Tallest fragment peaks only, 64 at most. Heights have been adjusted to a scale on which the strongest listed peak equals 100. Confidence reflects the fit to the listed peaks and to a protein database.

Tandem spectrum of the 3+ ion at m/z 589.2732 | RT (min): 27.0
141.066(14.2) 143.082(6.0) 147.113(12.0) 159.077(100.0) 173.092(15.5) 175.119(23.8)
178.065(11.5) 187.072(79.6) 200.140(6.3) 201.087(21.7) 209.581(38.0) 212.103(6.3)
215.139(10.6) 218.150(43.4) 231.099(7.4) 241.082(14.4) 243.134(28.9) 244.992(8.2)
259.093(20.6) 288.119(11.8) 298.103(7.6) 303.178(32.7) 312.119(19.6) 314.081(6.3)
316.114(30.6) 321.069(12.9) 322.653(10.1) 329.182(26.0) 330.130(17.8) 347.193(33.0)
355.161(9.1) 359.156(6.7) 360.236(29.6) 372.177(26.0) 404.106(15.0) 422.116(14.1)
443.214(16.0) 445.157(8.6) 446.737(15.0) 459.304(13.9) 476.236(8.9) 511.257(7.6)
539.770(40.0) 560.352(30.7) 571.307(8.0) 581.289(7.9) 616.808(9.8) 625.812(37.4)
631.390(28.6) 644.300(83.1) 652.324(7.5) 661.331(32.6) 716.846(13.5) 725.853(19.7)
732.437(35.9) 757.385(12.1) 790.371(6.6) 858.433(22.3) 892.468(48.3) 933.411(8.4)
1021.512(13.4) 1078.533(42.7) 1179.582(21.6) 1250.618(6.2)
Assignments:
143.082	int AA
159.077	a2
173.092	int AT
175.119	y1
187.072	b2
201.087	int AE
231.099	int EE-CO
241.082	int EE-H2O
259.093	int EE
288.119	a3
298.103	b3-H2O
312.119	int AEE-H2O
316.114	b3
329.182	int ATVG
330.130	int AEE
359.156	int ATGE
360.236	y3
445.157	b4
446.737	y8++
459.304	y4
511.257	y9++
539.770	y10++
560.352	y5
581.289	y11-H2O++
616.808	y12-H2O++
625.812	y12++
631.390	y6
652.324	y13-H2O++
661.331	y13++
716.846	y14-H2O++
725.853	y14++
732.437	y7
790.371	y15++
892.468	y8
1021.512	y9
1078.533	y10
1179.582	y11
1250.618	y12
Sequences that fit:
* DAEEAATGEC(+57.02)TATVGKR: secure, 99%
Modified residues: carbamidomethylation on C10; Precursor mass error: +1.7 ppm; Explained intensity: 64%; Backbone bonds with an ion: 14 of 16; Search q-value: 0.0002; Source protein: Kininogen-1 (Kng1, O08677); Residues the ladder does not order: D1-A2, G15-K16
Probable co-eluting peptide: C(+57.02)C(+57.02)TLPEDQR, 2+, precursor 589.75. Ions: y2 303.178, b2 321.069, b3 422.116, y5 644.300, y6 757.385, y7 858.433

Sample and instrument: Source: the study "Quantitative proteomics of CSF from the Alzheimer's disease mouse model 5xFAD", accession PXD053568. This one is from Mus musculus. Sample conditions: material: cerebrospinal fluid. Digestion: trypsin. Recorded with HCD fragmentation (instrument: Q Exactive HF).